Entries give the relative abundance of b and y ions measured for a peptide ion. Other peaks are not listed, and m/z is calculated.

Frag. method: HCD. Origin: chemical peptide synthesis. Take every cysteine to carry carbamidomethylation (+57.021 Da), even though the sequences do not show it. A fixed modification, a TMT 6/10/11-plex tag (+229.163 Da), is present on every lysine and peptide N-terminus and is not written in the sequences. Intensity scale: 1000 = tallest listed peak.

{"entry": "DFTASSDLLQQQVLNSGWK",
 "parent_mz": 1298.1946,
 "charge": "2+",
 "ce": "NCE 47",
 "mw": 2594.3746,
 "MZ": [345.197,376.276,492.266,562.355,593.313,619.377,664.350,706.409,751.382,820.451,838.414,933.536,953.441,1066.525,1179.609],
 "rel_int": [1000,360,360,100,390,130,270,90,160,80,60,40,760,130,40],
 "ion": ["b1","y1","b2","y2","b3","y3","b4","y4","b5","y5","b6","y6","b7","b8","b9"]}

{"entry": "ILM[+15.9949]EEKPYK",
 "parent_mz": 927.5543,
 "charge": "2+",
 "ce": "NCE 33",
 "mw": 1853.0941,
 "MZ": [343.254,376.276,456.338,497.328,561.850,603.374,609.862,626.371,636.392,699.889,732.416,739.920,756.431,861.459,993.650,1122.692,1218.717,1251.735,1398.770,1511.854],
 "rel_int": [820,340,430,260,160,70,110,70,1000,60,100,70,140,120,270,140,140,100,40,70],
 "ion": ["b1","y1","b2","y4^2","y5^2","b3","b6^2","y6^2","y3","y7^2","b4","b8^2","y8^2","b5","y4","y5","b6","y6","y7","y8"]}

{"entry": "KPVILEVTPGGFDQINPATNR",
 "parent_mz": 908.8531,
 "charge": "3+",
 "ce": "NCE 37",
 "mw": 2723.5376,
 "MZ": [175.119,289.162,294.218,390.210,392.278,448.820,461.247,505.362,558.299,569.884,587.428,619.418,669.942,672.342,693.842,744.365,783.549,785.426,896.633,913.485,1009.717,1028.512,1138.760,1175.580,1232.602,1237.828,1289.623,1338.876,1386.676,1487.724,1586.792],
 "rel_int": [50,20,40,20,190,330,10,350,190,1000,220,250,100,130,60,10,60,70,80,170,60,60,140,20,40,50,90,40,320,40,20],
 "ion": ["y1","y2","b1^2","y3","b3^2","b4^2","y4","b5^2","y5","b6^2","b1","b7^2","b8^2","y6","y13^2","y14^2","b3","y7","b4","y8","b5","y9","b6","y10","y11","b7","y12","b8","y13","y14","y15"]}

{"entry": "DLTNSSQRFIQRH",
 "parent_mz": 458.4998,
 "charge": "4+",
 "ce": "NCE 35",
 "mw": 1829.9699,
 "MZ": [156.077,312.178,345.197,428.749,440.236,458.281,492.778,536.294,553.320,559.329,566.301,579.810,636.831,673.372,700.389,760.404],
 "rel_int": [220,30,1000,30,100,620,140,210,30,190,20,240,180,80,30,10],
 "ion": ["y1","y2","b1","y6^2","y3","b2","y7^2","y8^2","y4","b3","b8^2","y9^2","y10^2","b4","y5","b5"]}

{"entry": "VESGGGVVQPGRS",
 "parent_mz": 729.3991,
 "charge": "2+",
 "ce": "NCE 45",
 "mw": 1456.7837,
 "MZ": [262.151,319.172,329.239,416.225,457.246,458.281,544.284,545.313,602.335,643.352,659.356,676.878,716.378,742.421,799.442,815.446,856.464,913.485,914.514,1000.517,1129.560],
 "rel_int": [60,30,510,480,90,390,90,140,100,60,150,30,1000,20,30,680,50,180,260,190,130],
 "ion": ["y2","y3","b1","y4","y10^2","b2","y5","b3","b4","y6","b5","b12^2","b6","y7","y8","b7","y9","y10","b8","y11","y12"]}

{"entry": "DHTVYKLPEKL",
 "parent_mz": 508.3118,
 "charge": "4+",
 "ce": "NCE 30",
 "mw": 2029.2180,
 "MZ": [132.102,241.632,292.156,341.690,345.197,358.231,401.569,414.773,423.221,439.264,482.256,489.360,514.629,583.304,593.402,601.850,618.402,658.392,674.934,682.372,715.455,724.468,774.992,828.539],
 "rel_int": [30,100,440,210,70,380,1000,30,80,400,250,180,40,110,240,230,160,270,840,50,970,230,40,70],
 "ion": ["y1","b2^2","b3^2","b4^2","b1","y4^2","b6^3","y5^2","b5^2","b7^3","b2","y2","b9^3","b3","y6^2","b6^2","y3","b7^2","y7^2","b4","y4","y8^2","y9^2","y5"]}

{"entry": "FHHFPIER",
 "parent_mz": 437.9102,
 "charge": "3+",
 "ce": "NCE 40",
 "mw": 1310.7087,
 "MZ": [175.119,257.652,304.162,326.182,377.239,417.246,514.298,651.356,661.367,798.425],
 "rel_int": [260,40,50,30,520,70,1000,30,90,10],
 "ion": ["y1","y4^2","y2","b3^2","b1","y3","y4","b3","y5","y6"]}

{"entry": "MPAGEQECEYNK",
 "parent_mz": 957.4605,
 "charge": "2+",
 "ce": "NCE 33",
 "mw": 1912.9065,
 "MZ": [361.211,376.276,458.263,490.319,529.301,586.322,653.382,715.365,777.359,782.425,843.423,942.455,972.466,1071.498,1132.496,1199.556,1261.539,1328.599,1385.620,1424.602,1456.658,1538.645,1553.710],
 "rel_int": [1000,170,50,170,90,30,180,100,410,70,50,150,70,90,20,80,40,20,50,30,30,20,310],
 "ion": ["b1","y1","b2","y2","b3","b4","y3","b5","y11^2","y4","b6","y5","b7","y6","b8","y7","b9","y8","y9","b10","y10","b11","y11"]}

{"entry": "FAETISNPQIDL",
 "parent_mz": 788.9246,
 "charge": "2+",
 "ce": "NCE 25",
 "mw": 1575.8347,
 "MZ": [132.102,247.129,360.213,488.271,577.318,585.324,678.366,791.450,878.482,992.525,1217.636],
 "rel_int": [10,50,50,40,30,260,60,210,160,1000,200],
 "ion": ["y1","y2","y3","y4","b3","y5","b4","b5","b6","b7","b9"]}

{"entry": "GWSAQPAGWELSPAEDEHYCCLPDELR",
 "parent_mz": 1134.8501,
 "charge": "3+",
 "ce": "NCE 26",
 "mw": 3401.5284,
 "MZ": [288.203,417.246,629.325,681.800,746.321,759.399,927.489,952.401,984.510,995.917,1052.459,1062.471,1089.508,1171.040,1225.534,1322.576,1387.612,1499.748],
 "rel_int": [333,333,500,333,333,1000,167,833,167,333,167,333,167,167,333,167,167,167],
 "ion": ["y2","y3","y5","y10^2","y11^2","b5","b7","y15^2","b8","y16^2","y17^2","y8","b18^2","b19^2","y9","y22^2","b22^2","b12"]}

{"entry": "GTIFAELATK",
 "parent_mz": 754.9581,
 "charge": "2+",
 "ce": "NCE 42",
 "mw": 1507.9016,
 "MZ": [287.192,376.276,388.239,477.323,501.323,548.361,648.392,661.445,719.429,790.487,848.472,861.524,961.556,1008.593,1032.593],
 "rel_int": [300,960,1000,500,650,380,550,310,490,190,840,190,360,180,120],
 "ion": ["b1","y1","b2","y2","b3","y3","b4","y4","b5","y5","b6","y6","b7","y7","b8"]}